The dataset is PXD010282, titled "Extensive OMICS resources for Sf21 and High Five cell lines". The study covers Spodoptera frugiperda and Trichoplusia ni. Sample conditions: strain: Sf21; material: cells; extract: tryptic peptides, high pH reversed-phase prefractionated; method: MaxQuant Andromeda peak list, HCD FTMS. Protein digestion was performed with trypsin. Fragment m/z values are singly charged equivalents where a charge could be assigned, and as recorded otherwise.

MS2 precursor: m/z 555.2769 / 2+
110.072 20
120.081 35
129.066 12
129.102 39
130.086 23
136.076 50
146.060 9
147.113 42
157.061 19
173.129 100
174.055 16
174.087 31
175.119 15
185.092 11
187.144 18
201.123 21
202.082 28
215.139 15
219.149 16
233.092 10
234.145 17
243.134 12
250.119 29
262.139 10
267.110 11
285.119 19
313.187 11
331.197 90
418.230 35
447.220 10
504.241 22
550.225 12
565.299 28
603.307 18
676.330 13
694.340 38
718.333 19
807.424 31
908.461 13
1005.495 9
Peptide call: NSTLEFSPSK 99%
Modified residues: none
Formula: C48H76N12O18
Theoretical neutral mass: 1108.5401 Da
Share of listed intensity explained: 55%
Bond coverage: 8 of 9
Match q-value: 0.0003
Marked peaks:
110.072 20 none
120.081 35 Imm-F
129.066 12 none
129.102 39 y1-H2O
130.086 23 y1-NH3
136.076 50 none
146.060 9 none
147.113 42 y1
157.061 19 none
173.129 100 none
174.055 16 none
174.087 31 a2
175.119 15 none
185.092 11 internal SP
187.144 18 internal TL-CO
201.123 21 none
202.082 28 b2
215.139 15 internal TL
219.149 16 none
233.092 10 none
234.145 17 y2
243.134 12 internal LE
250.119 29 none
262.139 10 none
267.110 11 none
285.119 19 b3-H2O
313.187 11 y3-H2O
331.197 90 y3
418.230 35 y4
447.220 10 none
504.241 22 none
550.225 12 none
565.299 28 y5
603.307 18 none
676.330 13 y6-H2O
694.340 38 y6
718.333 19 none
807.424 31 y7
908.461 13 none
1005.495 9 none